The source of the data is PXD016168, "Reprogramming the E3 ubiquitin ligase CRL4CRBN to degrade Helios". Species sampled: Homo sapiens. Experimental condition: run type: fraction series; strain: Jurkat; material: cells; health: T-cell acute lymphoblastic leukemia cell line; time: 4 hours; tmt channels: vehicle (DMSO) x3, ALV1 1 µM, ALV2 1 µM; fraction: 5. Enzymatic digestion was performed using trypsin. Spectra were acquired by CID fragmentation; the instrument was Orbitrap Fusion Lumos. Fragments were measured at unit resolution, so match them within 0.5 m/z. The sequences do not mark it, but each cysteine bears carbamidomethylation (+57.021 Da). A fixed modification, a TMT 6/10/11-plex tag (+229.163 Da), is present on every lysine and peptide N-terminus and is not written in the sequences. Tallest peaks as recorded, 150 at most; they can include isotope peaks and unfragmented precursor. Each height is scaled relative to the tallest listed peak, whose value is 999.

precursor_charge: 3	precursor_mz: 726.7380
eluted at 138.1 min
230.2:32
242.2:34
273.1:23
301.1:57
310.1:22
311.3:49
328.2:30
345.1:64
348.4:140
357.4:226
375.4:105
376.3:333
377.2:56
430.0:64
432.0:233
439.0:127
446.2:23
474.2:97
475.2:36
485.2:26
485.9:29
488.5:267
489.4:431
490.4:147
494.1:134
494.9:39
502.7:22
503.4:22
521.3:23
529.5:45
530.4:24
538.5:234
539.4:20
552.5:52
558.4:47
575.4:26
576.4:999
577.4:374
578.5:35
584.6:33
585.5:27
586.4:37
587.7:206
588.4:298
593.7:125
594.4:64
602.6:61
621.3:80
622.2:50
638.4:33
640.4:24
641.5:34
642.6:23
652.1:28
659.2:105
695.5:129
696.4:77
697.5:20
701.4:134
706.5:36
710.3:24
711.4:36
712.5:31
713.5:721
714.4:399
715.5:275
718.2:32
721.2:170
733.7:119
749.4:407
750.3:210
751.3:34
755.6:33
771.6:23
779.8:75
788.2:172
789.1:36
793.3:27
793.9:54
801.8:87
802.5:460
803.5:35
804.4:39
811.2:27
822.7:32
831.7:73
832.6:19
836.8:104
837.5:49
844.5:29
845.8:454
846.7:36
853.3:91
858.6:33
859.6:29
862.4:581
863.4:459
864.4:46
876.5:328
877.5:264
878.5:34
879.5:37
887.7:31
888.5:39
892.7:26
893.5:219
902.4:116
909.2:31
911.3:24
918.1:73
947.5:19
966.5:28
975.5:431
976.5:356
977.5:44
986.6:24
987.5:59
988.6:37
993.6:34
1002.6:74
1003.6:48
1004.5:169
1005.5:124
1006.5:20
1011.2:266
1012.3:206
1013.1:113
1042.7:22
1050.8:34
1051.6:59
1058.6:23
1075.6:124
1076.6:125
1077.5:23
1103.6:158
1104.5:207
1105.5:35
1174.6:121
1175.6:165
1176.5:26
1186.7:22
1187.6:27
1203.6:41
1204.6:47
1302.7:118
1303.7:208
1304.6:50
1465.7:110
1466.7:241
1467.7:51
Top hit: DEFQLLQAQYHSLK
Posterior probability: 0.99
PTMs: only the fixed ones
Theoretical neutral mass: 2177.1886 Da
Precursor mass error: +1.6 ppm
Share of listed intensity explained: 51%
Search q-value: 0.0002
Protein's organism: Homo sapiens
Order not shown by the fragments: none
Fragment ions: 345.1 b1; 357.4 y4++; 376.3 y1; 377.2 y1 isotope; 439.0 y5++; 474.2 b2; 475.2 b2 isotope; 489.4 y2; 490.4 y2 isotope; 538.5 y7++; 558.4 y3-H2O; 576.4 y3; 577.4 y3 isotope; 587.7 b8++; 621.3 b3; 659.2 y9++; 695.5 y4-H2O; 713.5 y4; 714.4 y4 isotope; 733.7 b10++; 749.4 b4; 750.3 b4 isotope; 801.8 b11++; 845.8 b12++; 853.3 y12++; 862.4 b5; 876.5 y5; 902.4 b13++; 975.5 b6; 986.6 y6-H2O; 987.5 y6-NH3; 988.6 y6-NH3 isotope; 1004.5 y6; 1005.5 y6 isotope; 1075.6 y7; 1103.6 b7; 1174.6 b8; 1203.6 y8; 1302.7 b9; 1465.7 b10